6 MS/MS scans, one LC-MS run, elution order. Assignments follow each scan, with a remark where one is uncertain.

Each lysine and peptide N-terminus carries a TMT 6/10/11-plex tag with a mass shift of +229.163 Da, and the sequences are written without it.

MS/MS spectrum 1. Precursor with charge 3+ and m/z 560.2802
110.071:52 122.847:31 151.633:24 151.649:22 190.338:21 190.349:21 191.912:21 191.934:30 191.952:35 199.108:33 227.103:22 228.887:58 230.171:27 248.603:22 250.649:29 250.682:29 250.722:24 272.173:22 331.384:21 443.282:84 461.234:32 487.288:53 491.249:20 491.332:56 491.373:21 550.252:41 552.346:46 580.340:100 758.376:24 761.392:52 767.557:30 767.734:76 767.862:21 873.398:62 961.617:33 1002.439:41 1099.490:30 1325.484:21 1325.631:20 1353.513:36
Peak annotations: none made
Likeliest peptide: none found

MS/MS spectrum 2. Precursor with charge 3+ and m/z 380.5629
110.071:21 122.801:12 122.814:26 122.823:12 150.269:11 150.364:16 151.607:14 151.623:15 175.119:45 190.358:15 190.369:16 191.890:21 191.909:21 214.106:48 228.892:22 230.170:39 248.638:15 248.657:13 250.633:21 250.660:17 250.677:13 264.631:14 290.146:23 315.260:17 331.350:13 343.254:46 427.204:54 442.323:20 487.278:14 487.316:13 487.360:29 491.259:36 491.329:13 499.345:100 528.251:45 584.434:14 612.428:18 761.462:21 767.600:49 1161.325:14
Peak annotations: y1 = 175.12; y2 = 290.15; y3 = 427.20; y3(2+) = 214.11; y4 = 528.25; y4(2+) = 264.63; b1 = 343.25; b2 = 442.32; b3 = 499.35; b4 = 612.43; a1 = 315.26; a4 = 584.43; H immonium = 110.07; tag ion = 230.17
Likeliest peptide: IVGLTHDR
Match probability: 0.98
Elemental formula: C47[13C]4H87N14[15N]O14
Mass error: +0.6 ppm
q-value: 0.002
Residues the ladder does not order: none

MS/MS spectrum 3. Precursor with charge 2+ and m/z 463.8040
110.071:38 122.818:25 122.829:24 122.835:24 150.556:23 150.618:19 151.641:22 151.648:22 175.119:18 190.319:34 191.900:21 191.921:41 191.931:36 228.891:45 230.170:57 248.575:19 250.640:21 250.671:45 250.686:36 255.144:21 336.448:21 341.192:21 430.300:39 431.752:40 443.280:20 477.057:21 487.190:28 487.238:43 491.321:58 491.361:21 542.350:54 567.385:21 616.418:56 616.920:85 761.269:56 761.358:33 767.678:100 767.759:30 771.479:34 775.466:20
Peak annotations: none made
Likeliest peptide: unknown

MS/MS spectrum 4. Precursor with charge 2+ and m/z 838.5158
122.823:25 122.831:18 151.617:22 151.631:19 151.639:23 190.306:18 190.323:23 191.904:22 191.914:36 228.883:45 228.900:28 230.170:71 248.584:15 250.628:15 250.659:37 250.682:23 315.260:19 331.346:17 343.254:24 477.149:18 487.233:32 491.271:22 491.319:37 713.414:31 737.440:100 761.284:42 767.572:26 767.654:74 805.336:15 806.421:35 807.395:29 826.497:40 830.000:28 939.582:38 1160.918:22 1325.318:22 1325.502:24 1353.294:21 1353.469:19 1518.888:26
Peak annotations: none made
Likeliest peptide: unidentified

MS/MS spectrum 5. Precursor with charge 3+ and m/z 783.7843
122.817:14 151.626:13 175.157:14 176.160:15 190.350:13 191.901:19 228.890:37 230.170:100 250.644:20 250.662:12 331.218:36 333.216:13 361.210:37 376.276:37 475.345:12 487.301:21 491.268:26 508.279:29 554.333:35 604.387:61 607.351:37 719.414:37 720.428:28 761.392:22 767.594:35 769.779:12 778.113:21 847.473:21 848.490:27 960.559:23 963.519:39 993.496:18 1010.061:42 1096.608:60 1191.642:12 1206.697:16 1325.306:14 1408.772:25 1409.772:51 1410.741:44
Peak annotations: none made
Likeliest peptide: unknown

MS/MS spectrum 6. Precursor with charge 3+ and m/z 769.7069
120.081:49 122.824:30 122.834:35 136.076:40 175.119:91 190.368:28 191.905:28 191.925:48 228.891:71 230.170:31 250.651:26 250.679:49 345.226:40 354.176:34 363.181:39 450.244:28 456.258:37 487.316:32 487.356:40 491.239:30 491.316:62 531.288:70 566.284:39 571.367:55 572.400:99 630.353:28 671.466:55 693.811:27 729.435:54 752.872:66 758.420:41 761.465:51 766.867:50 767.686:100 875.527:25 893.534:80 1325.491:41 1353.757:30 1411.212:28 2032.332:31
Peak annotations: none made
Likeliest peptide: not identified

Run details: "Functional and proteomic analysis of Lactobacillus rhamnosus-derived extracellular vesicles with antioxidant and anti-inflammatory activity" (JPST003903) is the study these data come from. Species sampled: Lacticaseibacillus rhamnosus. Sample details: strain: BS-Pro-8 (KCTC 15876BP); material: bacterial vesicles (extracellular vesicles and cell-derived vesicles, pooled); method: TMT 6-plex, nano-LC C18, Orbitrap Exploris 480; tmt channels: extracellular vesicles and cell-derived vesicles. Enzyme: trypsin. These are HCD spectra.